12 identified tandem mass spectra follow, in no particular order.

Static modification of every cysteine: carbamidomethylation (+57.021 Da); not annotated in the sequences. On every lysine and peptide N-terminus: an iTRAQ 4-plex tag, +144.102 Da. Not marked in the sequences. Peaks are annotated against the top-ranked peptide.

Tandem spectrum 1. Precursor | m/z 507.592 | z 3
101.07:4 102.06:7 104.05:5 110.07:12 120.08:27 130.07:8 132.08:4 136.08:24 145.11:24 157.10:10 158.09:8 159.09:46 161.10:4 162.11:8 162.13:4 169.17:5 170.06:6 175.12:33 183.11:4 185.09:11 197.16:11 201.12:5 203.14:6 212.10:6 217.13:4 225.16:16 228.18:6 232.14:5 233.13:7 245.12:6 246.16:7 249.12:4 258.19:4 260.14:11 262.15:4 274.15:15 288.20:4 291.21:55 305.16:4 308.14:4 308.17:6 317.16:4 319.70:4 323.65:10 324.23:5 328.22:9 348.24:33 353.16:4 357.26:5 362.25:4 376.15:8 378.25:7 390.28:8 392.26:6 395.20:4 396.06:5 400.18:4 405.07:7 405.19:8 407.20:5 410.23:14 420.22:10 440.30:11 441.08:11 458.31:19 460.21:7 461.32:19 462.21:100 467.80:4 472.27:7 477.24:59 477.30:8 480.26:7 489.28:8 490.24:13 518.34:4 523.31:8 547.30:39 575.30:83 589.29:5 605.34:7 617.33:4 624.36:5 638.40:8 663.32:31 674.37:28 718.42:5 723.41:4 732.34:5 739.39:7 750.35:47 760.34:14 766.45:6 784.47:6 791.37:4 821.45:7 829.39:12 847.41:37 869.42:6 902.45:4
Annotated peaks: y1 = 175.12, y2 = 262.15, y4 = 420.22, y5 = 477.24, y6 = 663.32, y7 = 750.35, y8 = 847.41, b1 = 274.15, b2 = 405.19, b3 = 462.21, b4 = 575.30, b5 = 674.37, y1-NH3 = 158.09, y2-NH3 = 245.12, y5-NH3 = 460.21, y6-NH3^2+ = 323.65, y7-H2O = 732.34, y8-H2O = 829.39, a1 = 246.16, a4 = 547.30, internal PS-CO = 157.10, internal PS = 185.09, Imm-E = 102.06, Imm-M = 104.05, Imm-W = 159.09, cleaved tag = 145.11
Candidate: EMGIVPSWGGTSR
Assignment confidence: 99%
Modified residues: only the fixed ones
Chemical formula: C63[13C]3H105N18[15N]O20S
Calculated monoisotopic mass: 1519.7575 Da
Bond coverage: 11 of 12
Protein match: Ethylmalonyl-CoA decarboxylase (Echdc1, Q9D9V3)
Measured neutral mass: 1519.754 Da

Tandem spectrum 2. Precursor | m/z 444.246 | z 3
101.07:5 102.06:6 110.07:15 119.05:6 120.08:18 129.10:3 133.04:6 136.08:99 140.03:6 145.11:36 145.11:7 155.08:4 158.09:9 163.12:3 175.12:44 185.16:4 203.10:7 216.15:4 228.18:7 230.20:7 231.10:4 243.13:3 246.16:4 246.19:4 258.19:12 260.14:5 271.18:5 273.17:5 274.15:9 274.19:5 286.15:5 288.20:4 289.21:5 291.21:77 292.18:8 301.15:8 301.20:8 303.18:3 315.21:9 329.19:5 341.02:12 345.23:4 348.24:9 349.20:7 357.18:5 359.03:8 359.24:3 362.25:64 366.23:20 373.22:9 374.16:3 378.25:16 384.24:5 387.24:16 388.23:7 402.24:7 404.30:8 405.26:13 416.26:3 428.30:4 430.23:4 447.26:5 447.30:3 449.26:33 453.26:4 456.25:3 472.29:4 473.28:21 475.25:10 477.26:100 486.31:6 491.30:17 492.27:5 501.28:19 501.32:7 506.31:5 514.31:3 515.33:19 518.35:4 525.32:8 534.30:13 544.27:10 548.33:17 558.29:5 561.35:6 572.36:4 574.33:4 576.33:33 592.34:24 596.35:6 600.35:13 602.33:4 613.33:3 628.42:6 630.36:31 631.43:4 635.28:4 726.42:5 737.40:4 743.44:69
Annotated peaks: y1 = 291.21, y2 = 362.25, y3 = 491.30, y4 = 592.34, b1 = 292.18, b2 = 349.20, b3 = 477.26, b4 = 576.33, y1-NH3 = 274.19, y2-NH3 = 345.23, y3-H2O = 473.28, y4-H2O = 574.33, y5-H2O = 737.40, a3 = 449.26, a4 = 548.33, internal TE-CO = 203.10, internal TE = 231.10, Imm-Q = 101.07, Imm-E = 102.06, Imm-F = 120.08, Imm-Y = 136.08, cleaved tag = 145.11
Candidate: FGQVYTEAK
Assignment confidence: 99%
Modified residues: only the fixed ones
Chemical formula: C56[13C]6H95N13[15N]2O17
Calculated monoisotopic mass: 1329.7172 Da
Bond coverage: 8 of 8
Protein match: Dolichyl-diphosphooligosaccharide--protein glycosyltransferase subunit STT3A (Stt3a, P46978)
Measured neutral mass: 1329.716 Da

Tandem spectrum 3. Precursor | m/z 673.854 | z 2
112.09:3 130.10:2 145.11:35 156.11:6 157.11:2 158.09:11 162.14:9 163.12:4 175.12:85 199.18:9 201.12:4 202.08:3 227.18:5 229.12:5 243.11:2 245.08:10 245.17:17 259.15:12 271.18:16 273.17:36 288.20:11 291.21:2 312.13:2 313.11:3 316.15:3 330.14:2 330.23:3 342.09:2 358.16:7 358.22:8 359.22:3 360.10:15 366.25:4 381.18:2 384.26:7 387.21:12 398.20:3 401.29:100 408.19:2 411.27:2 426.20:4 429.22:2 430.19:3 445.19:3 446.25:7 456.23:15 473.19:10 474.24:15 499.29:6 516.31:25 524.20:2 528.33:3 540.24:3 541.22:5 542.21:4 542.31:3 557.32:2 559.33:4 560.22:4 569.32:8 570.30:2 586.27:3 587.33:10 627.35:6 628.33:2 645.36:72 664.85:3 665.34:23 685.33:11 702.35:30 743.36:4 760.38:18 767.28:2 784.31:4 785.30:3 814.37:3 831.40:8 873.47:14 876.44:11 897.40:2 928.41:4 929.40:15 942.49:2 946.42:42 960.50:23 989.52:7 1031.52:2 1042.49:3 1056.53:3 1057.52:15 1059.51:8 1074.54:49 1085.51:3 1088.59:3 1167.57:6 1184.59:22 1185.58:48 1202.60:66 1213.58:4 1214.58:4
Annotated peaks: y1 = 175.12, y2 = 288.20, y3 = 401.29, y4 = 516.31, y5 = 645.36, y6 = 760.38, y7 = 873.47, y8 = 960.50, y9 = 1074.54, b1 = 273.17, b2 = 387.21, b3 = 474.24, b4 = 587.33, b5 = 702.35, b6 = 831.40, b7 = 946.42, b8 = 1059.51, y1-H2O = 157.11, y1-NH3 = 158.09, y2-NH3 = 271.18, y3-NH3 = 384.26, y4-NH3 = 499.29, y5-H2O = 627.35, y5-NH3 = 628.33, y6-NH3 = 743.36, y8-H2O = 942.49, y9-H2O = 1056.53, y9-NH3 = 1057.52, b3-H2O = 456.23, b4-H2O = 569.32, b4-NH3 = 570.30, b5-NH3 = 685.33, b6-NH3 = 814.37, b7-H2O = 928.41, b7-NH3 = 929.40, b8-NH3 = 1042.49, a1 = 245.17, a2 = 359.22, a3 = 446.25, a4 = 559.33, a8 = 1031.52, p-H2O^2+ = 664.85, p-NH3^2+ = 665.34, internal LI-CO = 199.18, internal SL = 201.12, internal NS = 202.08, internal LI = 227.18, internal LD = 229.12, internal DE = 245.08, internal SLD = 316.15, internal DED-H2O = 342.09, internal LDE = 358.16, internal DED = 360.10, internal NSLD = 430.19, internal SLDE = 445.19, internal LDED = 473.19, Imm-R-NH3 = 112.09, cleaved tag = 145.11
Candidate: QNSLDEDLIR
Assignment confidence: 99%
Modified residues: only the fixed ones
Chemical formula: C53[13C]3H95N16[15N]O21
Calculated monoisotopic mass: 1345.6959 Da
Bond coverage: 9 of 9
Protein match: Ubiquitin-like modifier-activating enzyme 1 (Uba1, Q02053)
Measured neutral mass: 1345.693 Da

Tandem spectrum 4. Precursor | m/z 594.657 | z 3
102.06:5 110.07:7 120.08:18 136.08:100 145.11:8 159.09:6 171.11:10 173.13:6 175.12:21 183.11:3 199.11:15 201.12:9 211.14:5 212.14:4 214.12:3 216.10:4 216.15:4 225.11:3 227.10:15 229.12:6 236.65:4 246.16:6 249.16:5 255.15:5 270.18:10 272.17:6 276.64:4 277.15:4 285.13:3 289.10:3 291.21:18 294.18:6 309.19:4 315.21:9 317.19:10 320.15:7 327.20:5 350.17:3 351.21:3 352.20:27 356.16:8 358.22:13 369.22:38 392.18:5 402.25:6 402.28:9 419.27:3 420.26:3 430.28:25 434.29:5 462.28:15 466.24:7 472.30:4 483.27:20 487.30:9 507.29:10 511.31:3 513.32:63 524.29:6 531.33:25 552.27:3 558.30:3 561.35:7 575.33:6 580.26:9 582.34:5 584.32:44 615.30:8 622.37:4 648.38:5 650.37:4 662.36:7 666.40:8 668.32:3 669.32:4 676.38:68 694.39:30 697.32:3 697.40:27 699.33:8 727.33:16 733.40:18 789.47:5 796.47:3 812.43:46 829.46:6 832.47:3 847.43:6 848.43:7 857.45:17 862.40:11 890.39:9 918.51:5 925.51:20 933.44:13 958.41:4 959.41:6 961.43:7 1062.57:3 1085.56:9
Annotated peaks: y1 = 175.12, y2 = 272.17, y3 = 369.22, y4 = 483.27, y5 = 584.32, y6 = 697.40, y7 = 812.43, y8 = 925.51, b1 = 246.16, b2 = 317.19, b3 = 430.28, b4 = 531.33, b5 = 694.39, b6 = 857.45, b8 = 1085.56, y2-NH3 = 255.15, y3-H2O = 351.21, y3-NH3 = 352.20, y4-NH3 = 466.24, b4-H2O = 513.32, b5-H2O = 676.38, a3 = 402.28, a5 = 666.40, a6 = 829.46, internal LD-CO = 201.12, internal TN = 216.10, internal LD = 229.12, internal YL-CO = 249.16, internal YL = 277.15, internal YLD = 392.18, Imm-Y = 136.08, cleaved tag = 145.11
Candidate: TALTYYLDITNPPR
Assignment confidence: 99%
Modified residues: only the fixed ones
Chemical formula: C79[13C]3H128N19[15N]O24
Calculated monoisotopic mass: 1780.9481 Da
Bond coverage: 13 of 13
Protein match: NADPH--cytochrome P450 reductase (Por, P37040)
Measured neutral mass: 1780.949 Da

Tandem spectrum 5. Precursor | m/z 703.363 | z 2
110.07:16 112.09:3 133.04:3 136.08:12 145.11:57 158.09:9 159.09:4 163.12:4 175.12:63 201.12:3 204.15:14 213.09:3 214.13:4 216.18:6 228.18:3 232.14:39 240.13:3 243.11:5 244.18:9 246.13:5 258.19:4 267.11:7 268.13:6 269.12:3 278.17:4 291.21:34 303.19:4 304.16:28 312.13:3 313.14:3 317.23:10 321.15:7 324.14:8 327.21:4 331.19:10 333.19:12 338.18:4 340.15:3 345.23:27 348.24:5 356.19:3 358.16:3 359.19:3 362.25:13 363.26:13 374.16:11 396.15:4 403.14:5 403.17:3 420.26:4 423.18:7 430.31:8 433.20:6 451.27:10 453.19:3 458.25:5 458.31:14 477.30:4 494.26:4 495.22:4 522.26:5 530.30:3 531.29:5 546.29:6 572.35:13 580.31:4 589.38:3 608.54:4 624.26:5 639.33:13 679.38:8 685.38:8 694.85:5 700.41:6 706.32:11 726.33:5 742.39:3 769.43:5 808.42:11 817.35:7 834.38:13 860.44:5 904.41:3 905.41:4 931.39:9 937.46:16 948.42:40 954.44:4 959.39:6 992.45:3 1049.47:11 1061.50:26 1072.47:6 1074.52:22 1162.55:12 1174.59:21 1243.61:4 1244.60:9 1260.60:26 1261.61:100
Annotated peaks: y1 = 175.12, y2 = 304.16, y3 = 433.20, y4 = 546.29, y5 = 706.32, y6 = 834.38, y7 = 948.42, y8 = 1061.50, y9 = 1174.59, b1 = 232.14, b2 = 345.23, b3 = 458.31, b4 = 572.35, b5 = 700.41, b6 = 860.44, y1-NH3 = 158.09, y6-NH3 = 817.35, y7-NH3 = 931.39, y8-H2O^2+ = 522.26, b2-H2O = 327.21, a1 = 204.15, a2 = 317.23, a3 = 430.31, p-NH3^2+ = 694.85, internal LNQ = 356.19, internal NQC = 403.14, internal CIE = 403.17, Imm-R-NH3 = 112.09, Imm-C(cam) = 133.04, cleaved tag = 145.11
Candidate: SLLNQCIEER
Assignment confidence: 99%
Modified residues: only the fixed ones
Chemical formula: C55[13C]3H100N17[15N]O20S
Calculated monoisotopic mass: 1404.7153 Da
Bond coverage: 9 of 9
Protein match: Target of EGR1 protein 1 (Toe1, Q9D2E2)
Measured neutral mass: 1404.711 Da

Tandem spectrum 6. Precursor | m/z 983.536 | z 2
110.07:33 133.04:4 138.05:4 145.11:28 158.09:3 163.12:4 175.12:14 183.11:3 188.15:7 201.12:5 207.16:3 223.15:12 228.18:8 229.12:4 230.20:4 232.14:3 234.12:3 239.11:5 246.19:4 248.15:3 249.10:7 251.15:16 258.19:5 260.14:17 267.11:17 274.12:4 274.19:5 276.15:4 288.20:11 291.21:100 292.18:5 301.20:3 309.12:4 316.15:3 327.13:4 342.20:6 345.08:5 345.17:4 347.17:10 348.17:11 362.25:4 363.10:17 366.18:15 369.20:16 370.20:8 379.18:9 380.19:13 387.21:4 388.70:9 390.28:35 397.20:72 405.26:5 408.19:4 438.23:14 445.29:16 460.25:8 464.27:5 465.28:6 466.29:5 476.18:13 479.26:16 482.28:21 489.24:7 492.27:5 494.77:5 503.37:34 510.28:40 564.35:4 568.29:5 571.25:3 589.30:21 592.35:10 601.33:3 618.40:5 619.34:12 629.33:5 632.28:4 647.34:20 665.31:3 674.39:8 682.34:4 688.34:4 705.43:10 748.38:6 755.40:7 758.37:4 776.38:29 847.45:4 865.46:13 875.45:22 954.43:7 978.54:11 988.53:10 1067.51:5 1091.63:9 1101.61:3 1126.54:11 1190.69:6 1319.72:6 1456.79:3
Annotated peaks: y1 = 291.21, y2 = 390.28, y3 = 503.37, y4 = 618.40, y5 = 705.43, y6 = 865.46, y7 = 978.54, y8 = 1091.63, y9 = 1190.69, y10 = 1319.72, y11 = 1456.79, b1 = 260.14, b2 = 397.20, b3 = 510.28, b4 = 647.34, b5 = 776.38, b6 = 875.45, b7 = 988.53, b7^2+ = 494.77, b8 = 1101.61, y1-NH3 = 274.19, y6-H2O = 847.45, b2-H2O = 379.18, b3-H2O = 492.27, b4-H2O = 629.33, b5-H2O = 758.37, a1 = 232.14, a2 = 369.20, a3 = 482.28, a4 = 619.34, a5 = 748.38, internal EV-CO = 201.12, internal HL-CO = 223.15, internal EV = 229.12, internal HE-CO = 239.11, internal HE-H2O = 249.10, internal HL = 251.15, internal HE = 267.11, internal LC = 274.12, internal SDL = 316.15, internal EVL = 342.20, internal CSD-H2O = 345.08, internal HEV-H2O = 348.17, internal CSD = 363.10, internal HEV = 366.18, internal LHE = 380.19, internal LLC = 387.21, internal LCSD = 476.18, internal LHEV = 479.26, Imm-H = 110.07, Imm-C(cam) = 133.04, cleaved tag = 145.11
Candidate: DHLHEVLLCSDLVK
Assignment confidence: 99%
Modified residues: only the fixed ones
Chemical formula: C81[13C]6H144N22[15N]2O25S
Calculated monoisotopic mass: 1965.0597 Da
Bond coverage: 13 of 13
Protein match: MICOS complex subunit Mic25 (Chchd6, Q91VN4)
Measured neutral mass: 1965.057 Da

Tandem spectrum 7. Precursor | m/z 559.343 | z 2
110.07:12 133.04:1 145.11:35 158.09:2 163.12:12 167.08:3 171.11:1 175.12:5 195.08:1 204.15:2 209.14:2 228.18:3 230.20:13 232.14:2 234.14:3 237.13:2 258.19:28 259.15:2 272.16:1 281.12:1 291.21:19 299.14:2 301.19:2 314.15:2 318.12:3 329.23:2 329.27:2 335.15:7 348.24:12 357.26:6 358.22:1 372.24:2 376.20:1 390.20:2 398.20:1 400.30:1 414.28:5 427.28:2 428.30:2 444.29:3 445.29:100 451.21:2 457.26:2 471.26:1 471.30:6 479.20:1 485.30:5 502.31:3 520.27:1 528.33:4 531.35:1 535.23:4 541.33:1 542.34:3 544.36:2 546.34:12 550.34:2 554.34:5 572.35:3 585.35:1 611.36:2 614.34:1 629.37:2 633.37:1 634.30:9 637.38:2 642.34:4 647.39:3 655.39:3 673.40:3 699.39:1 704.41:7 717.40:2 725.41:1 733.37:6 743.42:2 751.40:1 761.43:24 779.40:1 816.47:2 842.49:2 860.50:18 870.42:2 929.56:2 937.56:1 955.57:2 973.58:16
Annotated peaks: y1 = 291.21, y2 = 348.24, y3 = 445.29, y4 = 546.34, y5 = 647.39, y6 = 704.41, y7 = 761.43, y8 = 860.50, b1 = 258.19, b2 = 357.26, b3 = 414.28, b4 = 471.30, b5 = 572.35, b6 = 673.40, y3-H2O = 427.28, y4-H2O = 528.33, y5-H2O = 629.37, y7-H2O = 743.42, y8-H2O = 842.49, b5-H2O = 554.34, b6-H2O = 655.39, a1 = 230.20, a2 = 329.27, a5 = 544.36, p-H2O^2+ = 550.34, cleaved tag = 145.11
Candidate: LVGGTTPGK
Assignment confidence: 99%
Modified residues: only the fixed ones
Chemical formula: C44[13C]6H88N12[15N]2O14
Calculated monoisotopic mass: 1116.6746 Da
Bond coverage: 8 of 8
Protein match: Succinate--CoA ligase [ADP/GDP-forming] subunit alpha, mitochondrial (Suclg1, Q9WUM5)
Measured neutral mass: 1116.671 Da

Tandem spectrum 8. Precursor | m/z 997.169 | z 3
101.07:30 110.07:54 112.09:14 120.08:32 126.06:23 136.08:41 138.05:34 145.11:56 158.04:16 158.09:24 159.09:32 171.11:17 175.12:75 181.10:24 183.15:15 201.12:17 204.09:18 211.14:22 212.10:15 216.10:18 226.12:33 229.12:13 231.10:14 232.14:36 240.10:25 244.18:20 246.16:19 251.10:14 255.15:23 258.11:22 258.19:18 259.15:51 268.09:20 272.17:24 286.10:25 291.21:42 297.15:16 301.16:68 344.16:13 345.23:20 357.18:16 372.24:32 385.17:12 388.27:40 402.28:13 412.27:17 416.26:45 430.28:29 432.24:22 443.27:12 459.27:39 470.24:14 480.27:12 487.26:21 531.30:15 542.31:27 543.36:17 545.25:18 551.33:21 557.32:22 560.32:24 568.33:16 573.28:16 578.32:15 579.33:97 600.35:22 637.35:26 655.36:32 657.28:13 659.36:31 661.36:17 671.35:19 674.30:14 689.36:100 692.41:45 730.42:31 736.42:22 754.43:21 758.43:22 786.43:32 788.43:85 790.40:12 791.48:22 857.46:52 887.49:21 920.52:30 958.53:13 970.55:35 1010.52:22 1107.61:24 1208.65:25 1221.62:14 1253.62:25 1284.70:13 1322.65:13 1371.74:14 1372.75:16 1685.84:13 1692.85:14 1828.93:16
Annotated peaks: y1 = 175.12, y2 = 272.17, y4 = 487.26, y5 = 600.35, y6 = 786.43, y7 = 857.46, y8 = 970.55, y9 = 1107.61, y10 = 1208.65, y14 = 1685.84, b1 = 232.14, b2 = 345.23, b3 = 459.27, b4 = 560.32, b5 = 689.36, b6 = 788.43, b7 = 887.49, b8 = 958.53, y1-NH3 = 158.09, y2-NH3 = 255.15, y4-NH3 = 470.24, b4-H2O = 542.31, b5-H2O = 671.35, a5 = 661.36, Imm-Q = 101.07, Imm-H = 110.07, Imm-R-NH3 = 112.09, Imm-F = 120.08, Imm-W = 159.09, cleaved tag = 145.11
Candidate: SINTEVVACSVDSQFTHLAWINTPR
Assignment confidence: 99%
Modified residues: only the fixed ones
Chemical formula: C128[13C]3H205N36[15N]O41S
Calculated monoisotopic mass: 2988.4885 Da
Bond coverage: 18 of 24
Protein match: Peroxiredoxin-4 (Prdx4, O08807)
Measured neutral mass: 2988.485 Da

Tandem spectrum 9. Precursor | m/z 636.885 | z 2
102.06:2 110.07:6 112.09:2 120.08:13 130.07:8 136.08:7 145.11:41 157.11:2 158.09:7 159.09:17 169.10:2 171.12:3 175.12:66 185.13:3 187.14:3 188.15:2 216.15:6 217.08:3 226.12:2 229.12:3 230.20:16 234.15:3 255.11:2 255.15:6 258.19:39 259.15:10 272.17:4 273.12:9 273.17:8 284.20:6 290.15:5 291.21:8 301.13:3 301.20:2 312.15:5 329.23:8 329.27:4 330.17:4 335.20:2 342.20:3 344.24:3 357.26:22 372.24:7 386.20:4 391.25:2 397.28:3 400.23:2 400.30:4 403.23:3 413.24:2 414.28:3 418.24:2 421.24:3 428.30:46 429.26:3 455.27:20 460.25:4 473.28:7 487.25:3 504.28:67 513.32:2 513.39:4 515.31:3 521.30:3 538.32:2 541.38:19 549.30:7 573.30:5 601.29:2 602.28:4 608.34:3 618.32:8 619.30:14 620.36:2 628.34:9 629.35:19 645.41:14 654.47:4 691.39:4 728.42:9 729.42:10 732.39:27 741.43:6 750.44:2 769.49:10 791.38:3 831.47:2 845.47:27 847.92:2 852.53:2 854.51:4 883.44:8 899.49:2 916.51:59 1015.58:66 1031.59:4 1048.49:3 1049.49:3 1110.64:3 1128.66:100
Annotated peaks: y1 = 175.12, y2 = 290.15, y3 = 403.23, y4 = 504.28, y5 = 619.30, y6 = 732.39, y7 = 845.47, y8 = 916.51, y9 = 1015.58, b1 = 258.19, b2 = 357.26, b3 = 428.30, b4 = 541.38, b5 = 654.47, b6 = 769.49, y1-H2O = 157.11, y1-NH3 = 158.09, y2-NH3 = 273.12, y3-NH3 = 386.20, y4-NH3 = 487.25, y5-H2O = 601.29, y5-NH3 = 602.28, y8-NH3 = 899.49, b7-H2O = 852.53, a1 = 230.20, a2 = 329.27, a3 = 400.30, a4 = 513.39, internal AL = 185.13, internal DT = 217.08, internal LD = 229.12, internal VAL = 284.20, internal LDT-H2O = 312.15, internal LDT = 330.17, internal LLD = 342.20, internal VALL = 397.28, internal ALLD = 413.24, Imm-R-NH3 = 112.09, cleaved tag = 145.11
Candidate: LVALLDTLDR
Assignment confidence: 99%
Modified residues: only the fixed ones
Chemical formula: C54[13C]3H101N14[15N]O17
Calculated monoisotopic mass: 1271.7571 Da
Bond coverage: 9 of 9
Protein match: Serine/threonine-protein phosphatase 2A activator (Ptpa, P58389)
Measured neutral mass: 1271.755 Da

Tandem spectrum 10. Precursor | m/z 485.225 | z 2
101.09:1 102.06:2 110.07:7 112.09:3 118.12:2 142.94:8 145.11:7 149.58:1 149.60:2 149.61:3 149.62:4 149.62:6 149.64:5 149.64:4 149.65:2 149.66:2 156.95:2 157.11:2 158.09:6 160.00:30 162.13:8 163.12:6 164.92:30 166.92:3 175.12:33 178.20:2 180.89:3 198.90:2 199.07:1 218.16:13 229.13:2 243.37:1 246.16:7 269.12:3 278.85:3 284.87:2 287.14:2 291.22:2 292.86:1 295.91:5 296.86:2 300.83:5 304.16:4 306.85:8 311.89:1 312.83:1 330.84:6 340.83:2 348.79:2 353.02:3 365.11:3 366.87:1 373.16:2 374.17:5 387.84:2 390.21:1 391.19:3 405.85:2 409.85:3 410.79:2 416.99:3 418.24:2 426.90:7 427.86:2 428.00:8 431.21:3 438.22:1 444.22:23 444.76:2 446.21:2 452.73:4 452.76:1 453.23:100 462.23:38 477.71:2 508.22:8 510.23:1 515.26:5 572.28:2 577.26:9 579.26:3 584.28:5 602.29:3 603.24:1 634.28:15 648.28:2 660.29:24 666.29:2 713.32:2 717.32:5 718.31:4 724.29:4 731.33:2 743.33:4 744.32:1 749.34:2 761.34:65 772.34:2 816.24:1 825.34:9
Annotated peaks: y1 = 175.12, y2 = 304.16, y3 = 391.19, y4 = 462.23, y5 = 577.26, y6 = 724.29, b1 = 246.16, b3 = 508.22, b4 = 579.26, b5 = 666.29, y1-H2O = 157.11, y1-NH3 = 158.09, y2-NH3 = 287.14, y3-NH3 = 374.17, y4-H2O = 444.22, y6-CH4SO = 660.29, b4-CH4SO = 515.26, b5-CH4SO = 602.29, b5-H2O = 648.28, b6-CH4SO = 731.33, a1 = 218.16, p-CH4SO^2+ = 453.23, Imm-E = 102.06, Imm-R-NH3 = 112.09, cleaved tag = 145.11
Candidate: TM[Oxidation]DASER
Assignment confidence: 99%
Modified residues: oxidation on M2
Chemical formula: C34[13C]3H64N11[15N]O16S
Calculated monoisotopic mass: 968.4355 Da
Bond coverage: 6 of 6
Measured neutral mass: 968.435 Da

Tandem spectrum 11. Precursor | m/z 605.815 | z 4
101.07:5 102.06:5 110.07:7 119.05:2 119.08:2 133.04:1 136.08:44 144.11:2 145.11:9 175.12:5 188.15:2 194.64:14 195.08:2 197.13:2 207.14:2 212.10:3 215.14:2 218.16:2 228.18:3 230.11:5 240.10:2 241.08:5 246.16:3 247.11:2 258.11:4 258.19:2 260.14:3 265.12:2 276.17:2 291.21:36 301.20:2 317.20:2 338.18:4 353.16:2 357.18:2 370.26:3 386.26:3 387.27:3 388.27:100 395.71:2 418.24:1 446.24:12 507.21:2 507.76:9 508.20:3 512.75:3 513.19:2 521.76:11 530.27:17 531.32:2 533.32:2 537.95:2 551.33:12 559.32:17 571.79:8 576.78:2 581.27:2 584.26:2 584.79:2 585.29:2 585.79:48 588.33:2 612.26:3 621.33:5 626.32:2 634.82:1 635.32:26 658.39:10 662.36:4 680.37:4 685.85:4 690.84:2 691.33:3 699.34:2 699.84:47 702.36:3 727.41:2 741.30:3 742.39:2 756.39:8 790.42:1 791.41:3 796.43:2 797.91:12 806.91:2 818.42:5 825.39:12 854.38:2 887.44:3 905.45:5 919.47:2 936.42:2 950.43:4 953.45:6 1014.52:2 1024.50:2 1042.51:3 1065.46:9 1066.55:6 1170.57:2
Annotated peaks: y1 = 291.21, y2 = 388.27, y2^2+ = 194.64, y3 = 551.33, y3^2+ = 276.17, y4 = 680.37, b1 = 246.16, b2 = 317.20, b3 = 446.24, b4 = 559.32, b5 = 658.39, b6 = 818.42, b7 = 905.45, b8 = 1042.51, b8^2+ = 521.76, b9 = 1170.57, b9^2+ = 585.79, b10^2+ = 635.32, b11^2+ = 699.84, b12^2+ = 756.39, b13^2+ = 806.91, y2-H2O = 370.26, y3-H2O = 533.32, y4-H2O = 662.36, y5-H2O = 790.42, y5-NH3 = 791.41, y5-H2O^2+ = 395.71, b7-H2O = 887.44, b8-H2O = 1024.50, b8-H2O^2+ = 512.75, b9-H2O^2+ = 576.78, b10-H2O^2+ = 626.32, b11-H2O^2+ = 690.84, b11-NH3^2+ = 691.33, b13-H2O^2+ = 797.91, a1 = 218.16, a3 = 418.24, a8 = 1014.52, internal LT-H2O = 197.13, internal TQ-H2O = 212.10, internal LT = 215.14, internal TQ = 230.11, internal QE-H2O = 240.10, internal QE = 258.11, internal SHQ = 353.16, internal QVE = 357.18, internal CSHQ = 513.19, Imm-Q = 101.07, Imm-E = 102.06, Imm-H = 110.07, Imm-C(cam) = 133.04, Imm-Y = 136.08, cleaved tag = 145.11
Candidate: TAELVCSHQVELTQEYPK
Assignment confidence: 99%
Modified residues: only the fixed ones
Chemical formula: C100[13C]6H170N26[15N]2O34S
Calculated monoisotopic mass: 2419.2297 Da
Bond coverage: 17 of 17
Protein match: Glycerol kinase 2 (Gk2, Q9WU65)
Measured neutral mass: 2419.231 Da

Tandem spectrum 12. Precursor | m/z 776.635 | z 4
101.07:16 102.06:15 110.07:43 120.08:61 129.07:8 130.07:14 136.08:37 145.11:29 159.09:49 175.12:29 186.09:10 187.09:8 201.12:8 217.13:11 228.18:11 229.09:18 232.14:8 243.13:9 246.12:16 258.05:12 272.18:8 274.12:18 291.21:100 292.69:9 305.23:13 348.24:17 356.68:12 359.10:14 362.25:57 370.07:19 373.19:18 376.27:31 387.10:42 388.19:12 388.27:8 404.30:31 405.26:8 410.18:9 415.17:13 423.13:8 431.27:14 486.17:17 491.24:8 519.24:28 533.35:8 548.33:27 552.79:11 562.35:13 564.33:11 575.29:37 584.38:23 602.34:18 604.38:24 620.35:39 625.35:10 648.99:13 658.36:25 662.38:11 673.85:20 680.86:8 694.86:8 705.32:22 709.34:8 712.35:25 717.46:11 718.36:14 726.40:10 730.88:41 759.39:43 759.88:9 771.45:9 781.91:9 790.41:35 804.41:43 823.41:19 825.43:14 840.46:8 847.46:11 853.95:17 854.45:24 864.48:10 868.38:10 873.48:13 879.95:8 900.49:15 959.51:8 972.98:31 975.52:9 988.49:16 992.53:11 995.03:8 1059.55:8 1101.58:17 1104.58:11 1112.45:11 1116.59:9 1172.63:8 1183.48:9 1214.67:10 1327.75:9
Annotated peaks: y1 = 175.12, y6 = 575.29, y7 = 712.35, y7^2+ = 356.68, y8 = 825.43, y9 = 988.49, y10 = 1101.58, y11 = 1214.67, y12 = 1327.75, b2 = 388.19, b3 = 519.24, b4 = 705.32, b5 = 868.38, b7 = 1112.45, b8 = 1183.48, a1 = 232.14, a3 = 491.24, internal ASNH = 410.18, Imm-Q = 101.07, Imm-E = 102.06, Imm-H = 110.07, Imm-Y = 136.08, Imm-W = 159.09, cleaved tag = 145.11
Candidate: DQMWYEDALASNHAIILYLHGNAGTR
Assignment confidence: 99%
Modified residues: only the fixed ones
Chemical formula: C135[13C]3H207N38[15N]O41S
Calculated monoisotopic mass: 3102.5103 Da
Bond coverage: 14 of 25
Protein match: Lysophosphatidylserine lipase ABHD12 (Abhd12, Q99LR1)
Measured neutral mass: 3102.511 Da

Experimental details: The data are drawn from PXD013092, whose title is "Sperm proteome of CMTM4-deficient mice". The sample originates from Mus musculus. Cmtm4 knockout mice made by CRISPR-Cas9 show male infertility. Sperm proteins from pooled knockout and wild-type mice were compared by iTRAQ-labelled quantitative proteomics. Conditions of this sample: material: sperm; itraq mix: Cmtm4 knockout and wild type. Enzyme used for proteolysis: trypsin. Instrument | Q Exactive.